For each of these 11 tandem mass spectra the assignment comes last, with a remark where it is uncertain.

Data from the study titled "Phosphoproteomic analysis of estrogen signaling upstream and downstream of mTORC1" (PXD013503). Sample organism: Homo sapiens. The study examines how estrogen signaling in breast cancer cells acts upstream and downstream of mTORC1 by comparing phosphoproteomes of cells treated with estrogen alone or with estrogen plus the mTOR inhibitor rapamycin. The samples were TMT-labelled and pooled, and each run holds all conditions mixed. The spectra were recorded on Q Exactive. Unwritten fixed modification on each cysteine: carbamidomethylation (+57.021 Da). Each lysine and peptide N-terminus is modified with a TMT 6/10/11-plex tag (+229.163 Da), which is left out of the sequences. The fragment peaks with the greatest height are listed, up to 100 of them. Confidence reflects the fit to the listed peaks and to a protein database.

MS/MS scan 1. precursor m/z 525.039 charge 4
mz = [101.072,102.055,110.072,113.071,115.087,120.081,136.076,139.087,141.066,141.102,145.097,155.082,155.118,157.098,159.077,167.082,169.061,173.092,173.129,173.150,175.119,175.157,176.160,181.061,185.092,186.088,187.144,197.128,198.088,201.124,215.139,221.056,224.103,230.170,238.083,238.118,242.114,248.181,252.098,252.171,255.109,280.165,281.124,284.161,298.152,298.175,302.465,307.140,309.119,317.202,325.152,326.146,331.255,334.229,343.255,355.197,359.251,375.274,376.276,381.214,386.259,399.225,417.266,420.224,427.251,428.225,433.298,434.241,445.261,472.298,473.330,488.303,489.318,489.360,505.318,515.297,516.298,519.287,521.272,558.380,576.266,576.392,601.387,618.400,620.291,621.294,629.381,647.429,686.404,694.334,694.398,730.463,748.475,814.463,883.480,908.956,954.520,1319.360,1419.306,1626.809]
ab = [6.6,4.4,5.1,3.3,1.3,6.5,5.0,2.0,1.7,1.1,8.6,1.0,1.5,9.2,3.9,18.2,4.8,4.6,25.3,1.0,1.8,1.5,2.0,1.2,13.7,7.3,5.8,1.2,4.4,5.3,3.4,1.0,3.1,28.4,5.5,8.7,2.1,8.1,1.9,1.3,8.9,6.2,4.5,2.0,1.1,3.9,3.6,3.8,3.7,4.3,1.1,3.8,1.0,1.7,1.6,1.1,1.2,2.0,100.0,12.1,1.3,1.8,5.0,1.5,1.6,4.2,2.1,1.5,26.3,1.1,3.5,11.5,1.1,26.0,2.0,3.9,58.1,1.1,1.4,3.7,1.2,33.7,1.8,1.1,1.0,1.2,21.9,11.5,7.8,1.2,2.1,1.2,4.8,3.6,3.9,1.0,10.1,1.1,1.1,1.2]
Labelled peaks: imm(Q) 101.072; internal AS-H2O 141.066; internal TA-CO 145.097; internal TA-H2O 155.082; internal PS-CO 157.098; internal AS 159.077; internal PS-H2O 167.082; internal TA 173.092; internal SL-CO 173.129; internal PS 185.092; internal GQ 186.088; internal LT-CO 187.144; internal LT-H2O 197.128; internal SL 201.124; internal LT 215.139; tag ion 230.170; internal PSL-H2O 280.165; internal PSL 298.175; b1 317.202; y1-NH3 359.251; y1 376.276; internal PSLT 399.225; a2 417.266; b2-H2O 427.251; b2 445.261; a3 488.303; y2 489.360; b3 516.298; y3-H2O 558.380; y3 576.392; a4 601.387; b4 629.381; y4 647.429; b5 686.404; y5-H2O 730.463; y5 748.475; b6 814.463; b7-H3PO4 883.480; b8-H3PO4 954.520
Rank 1: SQALGQS[Phospho]APSLTASLK
P(correct): 75%
Runners-up: SQALGQSAPS[Phospho]LTASLK (20%)
Localization is not certain.
Protein: Microtubule-associated serine/threonine-protein kinase 4 (MAST4, O15021) | Residues: 200-215 | Precursor neutral mass: 2096.127 Da

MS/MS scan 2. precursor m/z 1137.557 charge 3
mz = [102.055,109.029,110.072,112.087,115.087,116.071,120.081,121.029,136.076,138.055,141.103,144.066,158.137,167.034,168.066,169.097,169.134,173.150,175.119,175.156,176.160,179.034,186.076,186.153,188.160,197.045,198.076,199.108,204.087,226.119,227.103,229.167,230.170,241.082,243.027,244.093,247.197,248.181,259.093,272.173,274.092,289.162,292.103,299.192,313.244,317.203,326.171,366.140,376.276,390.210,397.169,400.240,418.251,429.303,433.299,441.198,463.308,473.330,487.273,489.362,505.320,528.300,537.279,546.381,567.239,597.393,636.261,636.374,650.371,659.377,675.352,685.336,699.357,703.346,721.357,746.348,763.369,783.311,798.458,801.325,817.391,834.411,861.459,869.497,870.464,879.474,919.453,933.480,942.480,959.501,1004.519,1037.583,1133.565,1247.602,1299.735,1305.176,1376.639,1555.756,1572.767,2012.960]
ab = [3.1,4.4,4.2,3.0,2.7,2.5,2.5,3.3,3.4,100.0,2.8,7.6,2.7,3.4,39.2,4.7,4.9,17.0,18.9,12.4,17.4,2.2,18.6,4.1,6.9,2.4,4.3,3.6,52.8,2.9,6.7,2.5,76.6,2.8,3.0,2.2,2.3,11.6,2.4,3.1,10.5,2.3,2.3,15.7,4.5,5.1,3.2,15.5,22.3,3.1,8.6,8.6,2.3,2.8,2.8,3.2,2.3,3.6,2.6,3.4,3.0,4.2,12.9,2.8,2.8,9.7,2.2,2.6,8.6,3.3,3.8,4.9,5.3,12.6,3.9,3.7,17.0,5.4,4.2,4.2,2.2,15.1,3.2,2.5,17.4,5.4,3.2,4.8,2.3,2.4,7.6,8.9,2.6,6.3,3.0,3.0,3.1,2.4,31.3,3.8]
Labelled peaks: no assignments
Rank 1: unassigned
Precursor neutral mass: 3409.649 Da

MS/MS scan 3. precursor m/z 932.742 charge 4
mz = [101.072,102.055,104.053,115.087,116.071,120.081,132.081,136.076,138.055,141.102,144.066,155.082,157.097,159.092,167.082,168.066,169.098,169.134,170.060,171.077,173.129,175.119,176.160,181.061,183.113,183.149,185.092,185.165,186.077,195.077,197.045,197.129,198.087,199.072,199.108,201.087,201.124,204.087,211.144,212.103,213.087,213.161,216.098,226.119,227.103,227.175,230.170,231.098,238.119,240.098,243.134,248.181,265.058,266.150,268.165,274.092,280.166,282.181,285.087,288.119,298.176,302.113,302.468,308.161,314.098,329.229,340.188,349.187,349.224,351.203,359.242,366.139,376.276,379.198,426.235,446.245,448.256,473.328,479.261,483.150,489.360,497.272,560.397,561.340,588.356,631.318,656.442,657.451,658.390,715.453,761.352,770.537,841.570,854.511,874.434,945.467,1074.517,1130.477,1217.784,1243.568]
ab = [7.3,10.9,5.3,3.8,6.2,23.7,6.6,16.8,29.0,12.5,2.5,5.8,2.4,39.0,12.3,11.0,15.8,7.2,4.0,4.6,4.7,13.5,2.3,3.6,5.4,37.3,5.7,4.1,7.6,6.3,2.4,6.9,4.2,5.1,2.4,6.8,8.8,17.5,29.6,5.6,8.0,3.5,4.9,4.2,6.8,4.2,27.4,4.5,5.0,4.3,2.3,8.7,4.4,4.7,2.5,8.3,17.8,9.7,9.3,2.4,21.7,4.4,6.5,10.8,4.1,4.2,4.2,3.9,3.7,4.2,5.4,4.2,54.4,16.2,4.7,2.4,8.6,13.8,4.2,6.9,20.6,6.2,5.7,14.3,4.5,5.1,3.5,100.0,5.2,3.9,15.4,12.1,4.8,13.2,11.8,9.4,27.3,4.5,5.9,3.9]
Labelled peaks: no assignments
Rank 1: unassigned
Precursor neutral mass: 3726.939 Da

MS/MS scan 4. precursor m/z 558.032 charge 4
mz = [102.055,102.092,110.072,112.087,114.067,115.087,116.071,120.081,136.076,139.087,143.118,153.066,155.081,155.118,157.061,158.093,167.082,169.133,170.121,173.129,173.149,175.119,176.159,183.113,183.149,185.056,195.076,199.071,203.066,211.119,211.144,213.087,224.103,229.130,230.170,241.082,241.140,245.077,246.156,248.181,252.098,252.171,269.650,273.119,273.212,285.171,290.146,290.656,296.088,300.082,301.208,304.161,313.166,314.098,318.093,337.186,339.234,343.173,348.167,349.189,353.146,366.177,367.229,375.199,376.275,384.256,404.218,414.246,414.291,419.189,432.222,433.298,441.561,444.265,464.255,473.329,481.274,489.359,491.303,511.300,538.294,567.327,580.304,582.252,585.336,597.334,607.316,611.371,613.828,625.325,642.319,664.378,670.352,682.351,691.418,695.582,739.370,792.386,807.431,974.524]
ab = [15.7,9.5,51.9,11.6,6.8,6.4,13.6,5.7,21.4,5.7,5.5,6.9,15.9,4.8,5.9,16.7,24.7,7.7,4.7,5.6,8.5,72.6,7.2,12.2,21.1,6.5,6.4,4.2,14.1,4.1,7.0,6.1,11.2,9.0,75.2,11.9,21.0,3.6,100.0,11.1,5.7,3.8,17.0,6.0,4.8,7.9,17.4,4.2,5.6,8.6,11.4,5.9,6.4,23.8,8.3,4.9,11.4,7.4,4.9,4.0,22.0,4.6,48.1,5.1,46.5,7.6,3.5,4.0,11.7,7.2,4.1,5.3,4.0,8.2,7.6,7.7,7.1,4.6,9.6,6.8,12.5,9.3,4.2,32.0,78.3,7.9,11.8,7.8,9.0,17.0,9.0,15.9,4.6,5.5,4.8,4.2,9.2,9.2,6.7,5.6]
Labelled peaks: no assignments
Rank 1: unassigned
Precursor neutral mass: 2228.099 Da

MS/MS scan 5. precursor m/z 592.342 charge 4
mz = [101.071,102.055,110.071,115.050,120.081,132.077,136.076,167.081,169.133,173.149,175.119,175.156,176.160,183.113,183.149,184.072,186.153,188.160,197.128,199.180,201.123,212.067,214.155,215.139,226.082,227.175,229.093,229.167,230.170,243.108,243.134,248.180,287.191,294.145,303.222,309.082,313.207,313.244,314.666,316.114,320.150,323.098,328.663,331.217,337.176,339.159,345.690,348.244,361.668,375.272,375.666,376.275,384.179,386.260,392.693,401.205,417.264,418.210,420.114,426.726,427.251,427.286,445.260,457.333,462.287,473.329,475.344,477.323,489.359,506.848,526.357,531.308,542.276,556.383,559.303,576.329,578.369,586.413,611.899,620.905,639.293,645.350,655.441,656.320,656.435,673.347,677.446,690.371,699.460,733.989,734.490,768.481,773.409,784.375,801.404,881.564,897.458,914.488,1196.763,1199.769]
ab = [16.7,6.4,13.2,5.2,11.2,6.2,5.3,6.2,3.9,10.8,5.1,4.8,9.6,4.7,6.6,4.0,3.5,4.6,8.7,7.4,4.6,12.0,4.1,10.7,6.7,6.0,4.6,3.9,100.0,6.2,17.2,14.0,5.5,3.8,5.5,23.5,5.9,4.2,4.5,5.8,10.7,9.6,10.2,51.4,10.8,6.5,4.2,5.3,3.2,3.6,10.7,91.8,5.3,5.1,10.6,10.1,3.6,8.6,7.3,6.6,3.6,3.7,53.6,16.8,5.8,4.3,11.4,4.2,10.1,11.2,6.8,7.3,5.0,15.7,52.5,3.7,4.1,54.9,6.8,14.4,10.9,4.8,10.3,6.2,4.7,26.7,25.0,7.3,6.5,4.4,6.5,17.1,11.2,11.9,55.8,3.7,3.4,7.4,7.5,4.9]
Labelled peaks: imm(Q) 101.071; imm(E) 102.055; internal IL-CO 199.180; internal LE-CO 215.139; internal IL 227.175; internal NN 229.093; tag ion 230.170; internal NQ 243.108; internal LE 243.134; a1 303.222; b1 331.217; y1 376.275; a2 417.264; b2-H2O 427.251; b2 445.260; internal VK 457.333; y2 489.359; y5-H3PO4^2 506.848; a3 531.308; b3-NH3 542.276; y6-H3PO4^2 556.383; b3 559.303; y3 586.413; y7-H3PO4^2 620.905; a4 645.350; b4-NH3 656.320; b4 673.347; y8-H3PO4^2 677.446; internal LEVK 699.460; y9-H3PO4^2 733.989; y9-H3PO4^2 13C 734.490; a5 773.409; b5-NH3 784.375; b5 801.404; b6-NH3 897.458; b6 914.488
Rank 1: TNNNQILEVKS[Phospho]PIK as its M+1 isotope
P(correct): 99%
Protein: Protein AF-9 (MLLT3, P42568) | Residues: 473-486 | Precursor neutral mass: 2365.339 Da (M+1 peak)

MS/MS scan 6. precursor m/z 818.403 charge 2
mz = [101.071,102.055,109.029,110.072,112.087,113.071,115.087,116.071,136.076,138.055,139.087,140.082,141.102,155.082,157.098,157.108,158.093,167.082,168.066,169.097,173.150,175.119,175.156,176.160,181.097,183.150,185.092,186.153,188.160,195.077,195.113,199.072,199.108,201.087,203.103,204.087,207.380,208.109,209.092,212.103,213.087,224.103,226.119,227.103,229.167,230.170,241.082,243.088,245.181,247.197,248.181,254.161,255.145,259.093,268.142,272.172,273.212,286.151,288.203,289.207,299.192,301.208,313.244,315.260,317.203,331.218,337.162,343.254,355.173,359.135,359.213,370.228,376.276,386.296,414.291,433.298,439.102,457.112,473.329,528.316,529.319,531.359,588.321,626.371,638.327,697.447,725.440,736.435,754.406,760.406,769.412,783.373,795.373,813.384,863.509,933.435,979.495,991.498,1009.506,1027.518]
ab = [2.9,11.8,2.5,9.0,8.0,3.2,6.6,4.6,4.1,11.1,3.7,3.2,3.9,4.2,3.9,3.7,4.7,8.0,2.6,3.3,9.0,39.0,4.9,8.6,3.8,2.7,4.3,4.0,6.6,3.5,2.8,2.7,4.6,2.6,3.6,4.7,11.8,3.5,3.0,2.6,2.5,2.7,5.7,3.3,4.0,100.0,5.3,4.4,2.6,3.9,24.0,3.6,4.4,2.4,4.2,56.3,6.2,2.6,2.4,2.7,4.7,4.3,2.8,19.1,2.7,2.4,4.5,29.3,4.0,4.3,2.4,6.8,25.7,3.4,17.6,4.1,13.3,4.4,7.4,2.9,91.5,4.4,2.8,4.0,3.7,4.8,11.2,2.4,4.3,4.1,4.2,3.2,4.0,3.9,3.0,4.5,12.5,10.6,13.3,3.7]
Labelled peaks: imm(R-NH3) 112.087; y1-H2O 157.108; y1-NH3 158.093; y1 175.119; tag ion 230.170; y2-H2O 254.161; y2-NH3 255.145; y2 272.172; a1 315.260; b1 343.254; a2 386.296; b2 414.291; b3 529.319; b4 626.371; a5 697.447; b5 725.440; prec-H3PO4^2 769.412; y9-H3PO4 813.384; y11-H3PO4 1009.506
Rank 1: LADPVPSGGSSS[Phospho]PR
P(correct): 50%
Runners-up: LADPVPS[Phospho]GGSSSPR (25%); LADPVPSGGS[Phospho]SSPR (15%); LADPVPSGGSS[Phospho]SPR (10%)
Localization is not certain.
Protein: Methyl-CpG-binding domain protein 6 (MBD6, Q96DN6) | Residues: 189-202 | Precursor neutral mass: 1634.791 Da

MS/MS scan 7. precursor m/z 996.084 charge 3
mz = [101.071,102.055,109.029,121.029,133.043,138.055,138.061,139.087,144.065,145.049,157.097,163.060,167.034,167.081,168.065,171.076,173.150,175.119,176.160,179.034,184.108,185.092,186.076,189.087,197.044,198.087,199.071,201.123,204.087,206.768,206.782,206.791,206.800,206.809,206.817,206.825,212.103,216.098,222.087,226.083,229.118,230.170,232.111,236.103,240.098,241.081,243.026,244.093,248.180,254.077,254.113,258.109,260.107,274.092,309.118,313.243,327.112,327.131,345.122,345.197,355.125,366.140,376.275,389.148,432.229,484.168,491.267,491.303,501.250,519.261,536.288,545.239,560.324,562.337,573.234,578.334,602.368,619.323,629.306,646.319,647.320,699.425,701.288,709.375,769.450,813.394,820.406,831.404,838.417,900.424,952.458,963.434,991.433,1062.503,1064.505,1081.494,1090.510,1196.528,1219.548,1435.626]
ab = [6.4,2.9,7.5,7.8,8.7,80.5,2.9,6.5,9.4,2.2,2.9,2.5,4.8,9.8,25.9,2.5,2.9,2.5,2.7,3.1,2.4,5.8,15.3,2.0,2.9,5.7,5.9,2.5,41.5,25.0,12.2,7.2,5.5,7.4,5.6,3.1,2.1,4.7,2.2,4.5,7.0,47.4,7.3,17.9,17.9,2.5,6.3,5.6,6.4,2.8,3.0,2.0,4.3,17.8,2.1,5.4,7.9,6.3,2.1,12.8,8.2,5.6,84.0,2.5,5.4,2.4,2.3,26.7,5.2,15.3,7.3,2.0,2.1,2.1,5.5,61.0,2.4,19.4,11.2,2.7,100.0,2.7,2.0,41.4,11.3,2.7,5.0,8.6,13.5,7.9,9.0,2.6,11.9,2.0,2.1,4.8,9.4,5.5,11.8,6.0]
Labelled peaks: no assignments
Rank 1: no reliable match
Precursor neutral mass: 2985.230 Da

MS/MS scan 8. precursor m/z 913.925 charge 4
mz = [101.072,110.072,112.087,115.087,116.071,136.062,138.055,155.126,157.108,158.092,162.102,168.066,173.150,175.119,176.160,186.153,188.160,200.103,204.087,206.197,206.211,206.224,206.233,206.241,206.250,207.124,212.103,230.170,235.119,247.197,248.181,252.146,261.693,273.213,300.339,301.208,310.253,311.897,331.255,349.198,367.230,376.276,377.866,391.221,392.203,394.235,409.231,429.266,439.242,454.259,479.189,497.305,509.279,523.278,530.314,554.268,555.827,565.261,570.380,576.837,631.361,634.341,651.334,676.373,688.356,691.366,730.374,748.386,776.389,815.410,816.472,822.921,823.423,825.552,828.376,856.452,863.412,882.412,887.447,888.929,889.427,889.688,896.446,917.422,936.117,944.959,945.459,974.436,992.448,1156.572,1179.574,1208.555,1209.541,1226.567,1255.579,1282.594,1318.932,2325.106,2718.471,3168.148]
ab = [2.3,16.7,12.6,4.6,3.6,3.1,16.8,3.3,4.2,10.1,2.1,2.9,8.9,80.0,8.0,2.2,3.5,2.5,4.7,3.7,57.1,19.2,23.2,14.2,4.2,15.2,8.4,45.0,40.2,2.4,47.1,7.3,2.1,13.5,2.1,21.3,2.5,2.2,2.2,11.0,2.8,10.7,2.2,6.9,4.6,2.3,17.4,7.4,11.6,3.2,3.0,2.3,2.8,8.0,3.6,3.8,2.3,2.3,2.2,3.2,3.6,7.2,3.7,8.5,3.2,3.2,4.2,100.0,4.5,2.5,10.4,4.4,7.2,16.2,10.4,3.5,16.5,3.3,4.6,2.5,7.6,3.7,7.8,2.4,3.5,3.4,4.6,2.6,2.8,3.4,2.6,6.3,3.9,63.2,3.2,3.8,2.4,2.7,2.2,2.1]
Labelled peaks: no assignments
Rank 1: unassigned
Precursor neutral mass: 3651.671 Da

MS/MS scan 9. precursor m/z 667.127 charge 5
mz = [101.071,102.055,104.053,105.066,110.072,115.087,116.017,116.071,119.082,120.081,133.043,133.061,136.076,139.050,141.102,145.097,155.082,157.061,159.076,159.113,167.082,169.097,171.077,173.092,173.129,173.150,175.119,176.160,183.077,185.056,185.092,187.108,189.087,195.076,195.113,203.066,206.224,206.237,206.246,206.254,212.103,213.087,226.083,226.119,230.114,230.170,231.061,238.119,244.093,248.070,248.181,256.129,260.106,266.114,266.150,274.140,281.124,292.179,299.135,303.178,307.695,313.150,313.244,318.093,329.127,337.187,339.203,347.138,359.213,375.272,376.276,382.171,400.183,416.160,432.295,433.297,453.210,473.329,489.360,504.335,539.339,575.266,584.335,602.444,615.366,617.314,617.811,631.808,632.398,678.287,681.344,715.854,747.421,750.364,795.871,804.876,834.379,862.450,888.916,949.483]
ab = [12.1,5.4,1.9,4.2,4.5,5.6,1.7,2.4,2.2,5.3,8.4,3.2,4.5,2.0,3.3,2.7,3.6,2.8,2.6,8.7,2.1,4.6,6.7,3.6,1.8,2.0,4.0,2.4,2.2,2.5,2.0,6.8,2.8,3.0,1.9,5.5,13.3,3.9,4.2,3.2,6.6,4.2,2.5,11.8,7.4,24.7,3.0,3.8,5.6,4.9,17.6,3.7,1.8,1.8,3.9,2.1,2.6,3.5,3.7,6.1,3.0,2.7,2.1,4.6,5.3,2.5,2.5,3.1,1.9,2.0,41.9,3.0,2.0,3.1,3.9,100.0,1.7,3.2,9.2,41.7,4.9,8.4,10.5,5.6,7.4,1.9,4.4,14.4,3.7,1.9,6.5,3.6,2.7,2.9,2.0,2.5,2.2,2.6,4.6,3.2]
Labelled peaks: imm(Q) 101.071; imm(E) 102.055; imm(C(cam)) 133.043; internal TA-CO 145.097; internal TA-H2O 155.082; internal AS 159.076; internal VS-CO 159.113; internal VS-H2O 169.097; internal ST-H2O 171.077; internal TA 173.092; internal SD-H2O 185.056; internal VS 187.108; internal ST 189.087; internal SD 203.066; internal TQ-H2O 212.103; internal PQ 226.119; internal TQ 230.114; tag ion 230.170; internal DD 231.061; internal DQ 244.093; internal SC 248.070; internal SVS-H2O 256.129; internal CV 260.106; internal SVS 274.140; internal SDD 318.093; internal VSC-H2O 329.127; internal VSC 347.138; b1 359.213; y1 376.276; y2 433.297; y3 504.335; b7^2 575.266; b3-H3PO4 584.335; y4-NH3 615.366; b8^2 631.808; y4 632.398; b9^2 681.344; b10-H2O^2 715.854; y5 747.421; b11-H2O^2 795.871; b11^2 804.876; y6 862.450; b13-H2O^2 888.916; y7 949.483
Rank 1: ERS[Phospho]PQQNIVSCVSVSTQTASDDQAGK as its M+1 isotope
P(correct): 98%
Protein: Histone-lysine N-methyltransferase 2C (KMT2C, Q8NEZ4) | Residues: 198-223 | Precursor neutral mass: 3330.599 Da (M+1 peak)

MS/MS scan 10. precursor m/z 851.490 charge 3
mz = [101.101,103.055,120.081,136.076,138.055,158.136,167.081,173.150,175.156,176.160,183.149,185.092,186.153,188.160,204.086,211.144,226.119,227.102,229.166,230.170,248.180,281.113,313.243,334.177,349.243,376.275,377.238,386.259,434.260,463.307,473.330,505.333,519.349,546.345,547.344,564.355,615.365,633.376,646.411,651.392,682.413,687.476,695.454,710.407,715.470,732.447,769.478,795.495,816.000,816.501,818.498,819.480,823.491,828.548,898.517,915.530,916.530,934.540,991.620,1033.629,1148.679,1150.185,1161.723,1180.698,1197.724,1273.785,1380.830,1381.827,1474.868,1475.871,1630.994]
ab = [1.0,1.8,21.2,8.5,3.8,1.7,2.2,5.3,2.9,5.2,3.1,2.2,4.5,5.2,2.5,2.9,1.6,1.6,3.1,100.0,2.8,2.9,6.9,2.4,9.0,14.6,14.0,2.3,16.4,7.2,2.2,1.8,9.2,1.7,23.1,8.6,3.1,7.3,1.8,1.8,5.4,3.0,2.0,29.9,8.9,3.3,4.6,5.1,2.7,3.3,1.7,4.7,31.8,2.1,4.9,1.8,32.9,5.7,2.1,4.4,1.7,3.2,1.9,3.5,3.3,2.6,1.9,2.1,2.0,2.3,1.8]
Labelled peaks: no assignments
Rank 1: unidentified
Precursor neutral mass: 2551.448 Da

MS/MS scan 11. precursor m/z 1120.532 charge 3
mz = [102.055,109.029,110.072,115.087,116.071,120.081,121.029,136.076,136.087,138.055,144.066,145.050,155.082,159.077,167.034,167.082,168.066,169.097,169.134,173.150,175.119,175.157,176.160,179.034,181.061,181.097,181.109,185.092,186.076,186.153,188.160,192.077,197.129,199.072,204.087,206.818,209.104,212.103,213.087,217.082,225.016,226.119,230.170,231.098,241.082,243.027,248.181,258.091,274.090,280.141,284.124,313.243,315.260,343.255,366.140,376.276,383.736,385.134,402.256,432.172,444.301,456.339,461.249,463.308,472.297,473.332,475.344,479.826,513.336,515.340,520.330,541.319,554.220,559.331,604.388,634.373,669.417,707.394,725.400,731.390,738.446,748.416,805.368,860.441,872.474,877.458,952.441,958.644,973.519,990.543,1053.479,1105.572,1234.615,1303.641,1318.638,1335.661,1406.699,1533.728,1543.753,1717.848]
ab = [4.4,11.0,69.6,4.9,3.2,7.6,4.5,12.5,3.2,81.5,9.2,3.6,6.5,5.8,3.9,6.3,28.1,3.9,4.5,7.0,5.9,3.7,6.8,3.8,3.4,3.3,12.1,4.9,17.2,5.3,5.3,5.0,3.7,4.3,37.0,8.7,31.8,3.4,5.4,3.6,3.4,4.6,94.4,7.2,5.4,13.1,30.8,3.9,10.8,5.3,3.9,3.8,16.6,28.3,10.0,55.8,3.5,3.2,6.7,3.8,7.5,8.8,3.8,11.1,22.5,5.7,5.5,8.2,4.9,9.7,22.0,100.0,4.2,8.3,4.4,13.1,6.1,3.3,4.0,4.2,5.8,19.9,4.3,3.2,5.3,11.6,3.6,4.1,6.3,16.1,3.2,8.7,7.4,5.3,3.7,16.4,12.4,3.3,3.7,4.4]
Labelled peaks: no assignments
Rank 1: unassigned
Precursor neutral mass: 3358.574 Da